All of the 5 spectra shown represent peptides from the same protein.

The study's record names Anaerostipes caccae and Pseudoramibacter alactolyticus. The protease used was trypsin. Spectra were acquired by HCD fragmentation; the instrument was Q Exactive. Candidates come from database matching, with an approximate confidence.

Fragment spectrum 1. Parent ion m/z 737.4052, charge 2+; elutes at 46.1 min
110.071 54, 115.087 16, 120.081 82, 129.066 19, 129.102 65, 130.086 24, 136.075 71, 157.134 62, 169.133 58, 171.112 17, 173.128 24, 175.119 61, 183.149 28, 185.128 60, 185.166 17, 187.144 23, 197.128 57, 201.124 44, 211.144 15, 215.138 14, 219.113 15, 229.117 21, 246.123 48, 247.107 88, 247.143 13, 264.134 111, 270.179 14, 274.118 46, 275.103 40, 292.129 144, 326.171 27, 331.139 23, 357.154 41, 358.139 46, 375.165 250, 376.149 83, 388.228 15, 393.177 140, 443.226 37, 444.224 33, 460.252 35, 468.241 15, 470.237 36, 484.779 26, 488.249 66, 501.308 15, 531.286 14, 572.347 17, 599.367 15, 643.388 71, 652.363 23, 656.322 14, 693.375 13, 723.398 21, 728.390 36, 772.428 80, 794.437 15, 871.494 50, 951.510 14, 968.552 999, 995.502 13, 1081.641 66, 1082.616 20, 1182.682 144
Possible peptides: {"QYTIPVEAALAAAR": "99%"}
Annotation: 136.075 is imm. Y, 157.134 is internal AL-CO, 169.133 is internal PV-CO, 175.119 is y1, 183.149 is internal IP-CO, 185.128 is internal AL, 187.144 is internal TI-CO, 197.128 is internal PV, 201.124 is internal VE-CO, 211.144 is internal IP, 215.138 is internal TI, 229.117 is internal VE, 264.134 is a2, 274.118 is b2-H2O, 275.103 is b2-NH3, 292.129 is b2, 326.171 is internal PVE, 375.165 is b3-H2O, 376.149 is b3-NH3, 388.228 is y4, 393.177 is b3, 468.241 is internal PVEAA, 484.779 is y10(2+), 488.249 is b4-H2O, 501.308 is y5, 572.347 is y6, 643.388 is y7, 728.390 is parent-H2O(2+), 772.428 is y8, 871.494 is y9, 951.510 is y10-NH3, 968.552 is y10, 1081.641 is y11, 1182.682 is y12

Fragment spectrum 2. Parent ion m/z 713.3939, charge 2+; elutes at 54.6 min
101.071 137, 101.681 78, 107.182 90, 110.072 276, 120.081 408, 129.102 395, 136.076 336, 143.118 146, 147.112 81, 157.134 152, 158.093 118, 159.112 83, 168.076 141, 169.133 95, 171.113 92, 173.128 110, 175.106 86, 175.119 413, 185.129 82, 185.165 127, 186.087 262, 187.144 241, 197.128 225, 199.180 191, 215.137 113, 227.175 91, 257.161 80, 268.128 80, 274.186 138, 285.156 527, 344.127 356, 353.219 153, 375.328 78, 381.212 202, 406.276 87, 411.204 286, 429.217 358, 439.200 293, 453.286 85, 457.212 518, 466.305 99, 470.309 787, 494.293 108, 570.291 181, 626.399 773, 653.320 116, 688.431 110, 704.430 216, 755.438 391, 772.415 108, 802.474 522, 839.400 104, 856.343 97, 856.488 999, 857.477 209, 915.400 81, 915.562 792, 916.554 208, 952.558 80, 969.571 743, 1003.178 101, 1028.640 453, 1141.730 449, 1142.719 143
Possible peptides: {"[-17.0265]-QMTILTEGVPVVR": "99%"}
Annotation: 101.071 is imm. Q, 158.093 is y1-NH3, 175.119 is y1, 257.161 is y2-NH3, 274.186 is y2, 344.127 is b3, 353.219 is internal GVPV, 429.217 is a4, 439.200 is b4-H2O, 453.286 is y4-NH3, 457.212 is b4, 470.309 is y4, 570.291 is b5, 626.399 is y6, 755.438 is y7, 839.400 is b8-H2O, 856.488 is y8, 969.571 is y9

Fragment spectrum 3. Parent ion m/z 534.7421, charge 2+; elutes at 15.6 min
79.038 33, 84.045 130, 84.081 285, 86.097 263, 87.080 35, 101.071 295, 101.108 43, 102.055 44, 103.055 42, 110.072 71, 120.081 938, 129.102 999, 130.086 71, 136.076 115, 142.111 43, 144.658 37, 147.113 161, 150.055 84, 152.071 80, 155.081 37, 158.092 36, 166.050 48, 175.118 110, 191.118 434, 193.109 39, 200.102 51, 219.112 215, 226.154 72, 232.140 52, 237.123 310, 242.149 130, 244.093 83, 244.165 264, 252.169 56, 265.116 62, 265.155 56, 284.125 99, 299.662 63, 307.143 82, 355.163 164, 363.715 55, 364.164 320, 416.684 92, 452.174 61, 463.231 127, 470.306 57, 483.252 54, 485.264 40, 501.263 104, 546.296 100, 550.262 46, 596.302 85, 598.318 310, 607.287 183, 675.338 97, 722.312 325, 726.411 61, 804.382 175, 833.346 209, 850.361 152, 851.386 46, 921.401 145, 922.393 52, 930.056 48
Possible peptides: {"FAQDGSVGC[+57.0215]K": "99%"}
Annotation: 84.045 is imm. Q-NH3, 84.081 is imm. K-NH3, 101.071 is imm. Q, 101.108 is imm. K, 120.081 is imm. F, 129.102 is y1-H2O, 130.086 is y1-NH3, 147.113 is y1, 191.118 is a2, 219.112 is b2, 307.143 is y2, 364.164 is y3, 416.684 is y8-H2O(2+), 463.231 is y4, 550.262 is y5, 607.287 is y6, 722.312 is y7, 833.346 is y8-NH3, 850.361 is y8, 921.401 is y9

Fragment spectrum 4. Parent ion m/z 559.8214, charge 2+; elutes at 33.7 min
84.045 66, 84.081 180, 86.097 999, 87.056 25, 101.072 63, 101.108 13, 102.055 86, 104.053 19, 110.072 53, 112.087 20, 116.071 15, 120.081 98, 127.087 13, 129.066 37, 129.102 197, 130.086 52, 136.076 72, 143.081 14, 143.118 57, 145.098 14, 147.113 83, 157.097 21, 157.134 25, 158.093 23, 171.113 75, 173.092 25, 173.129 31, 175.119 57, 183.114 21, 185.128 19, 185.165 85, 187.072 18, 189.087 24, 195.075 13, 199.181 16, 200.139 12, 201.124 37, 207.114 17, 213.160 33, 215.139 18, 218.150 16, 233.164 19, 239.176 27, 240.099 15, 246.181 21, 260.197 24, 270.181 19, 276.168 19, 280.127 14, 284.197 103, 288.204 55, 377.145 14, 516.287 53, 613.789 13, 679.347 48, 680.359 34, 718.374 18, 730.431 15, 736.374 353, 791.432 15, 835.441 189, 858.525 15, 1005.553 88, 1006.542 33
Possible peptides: {"IGIVGYGNLGR": "99%"}
Annotation: 86.097 is imm. L/I, 87.056 is imm. N, 112.087 is imm. R-NH3, 129.102 is internal VG-CO, 136.076 is imm. Y, 143.118 is a2, 157.097 is internal VG, 158.093 is y1-NH3, 171.113 is b2, 175.119 is y1, 185.165 is internal IV-CO, 213.160 is internal IV, 270.181 is internal GIV, 284.197 is b3, 516.287 is y5, 679.347 is y6, 736.374 is y7, 835.441 is y8, 1005.553 is y10

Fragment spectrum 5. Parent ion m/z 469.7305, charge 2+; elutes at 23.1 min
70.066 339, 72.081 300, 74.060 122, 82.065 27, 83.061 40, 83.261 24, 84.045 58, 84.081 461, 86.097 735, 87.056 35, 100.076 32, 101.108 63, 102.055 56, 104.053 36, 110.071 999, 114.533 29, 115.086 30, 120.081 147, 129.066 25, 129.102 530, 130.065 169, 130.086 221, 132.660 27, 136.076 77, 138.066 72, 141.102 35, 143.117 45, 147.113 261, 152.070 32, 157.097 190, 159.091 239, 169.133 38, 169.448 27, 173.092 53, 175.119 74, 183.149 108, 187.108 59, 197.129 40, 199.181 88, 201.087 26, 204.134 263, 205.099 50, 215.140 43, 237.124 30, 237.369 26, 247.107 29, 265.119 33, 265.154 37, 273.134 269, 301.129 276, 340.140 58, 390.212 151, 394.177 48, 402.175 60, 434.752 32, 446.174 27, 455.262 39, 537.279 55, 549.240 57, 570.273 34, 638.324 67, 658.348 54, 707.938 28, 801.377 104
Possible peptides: {"HYTFWGK": "99%"}
Annotation: 74.060 is imm. T, 84.081 is imm. K-NH3, 101.108 is imm. K, 110.071 is imm. H, 120.081 is imm. F, 129.102 is y1-H2O, 130.086 is y1-NH3, 136.076 is imm. Y, 147.113 is y1, 159.091 is imm. W, 187.108 is y2-NH3, 204.134 is y2, 237.124 is internal YT-CO, 247.107 is internal YT-H2O, 265.119 is internal YT, 273.134 is a2, 301.129 is b2, 390.212 is y3, 402.175 is b3, 537.279 is y4, 549.240 is b4, 638.324 is y5, 801.377 is y6

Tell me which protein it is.
Meso-diaminopimelate D-dehydrogenase (HMP0721_2253, E6MJR8, Pseudoramibacter alactolyticus).

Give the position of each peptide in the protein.
IGIVGYGNLGR (5-15), QMTILTEGVPVVR (40-52), HYTFWGK (144-150), QYTIPVEAALAAAR (171-184), FAQDGSVGCK (299-308).

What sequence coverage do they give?
The protein has 331 residues and they cover 55 of them (17%).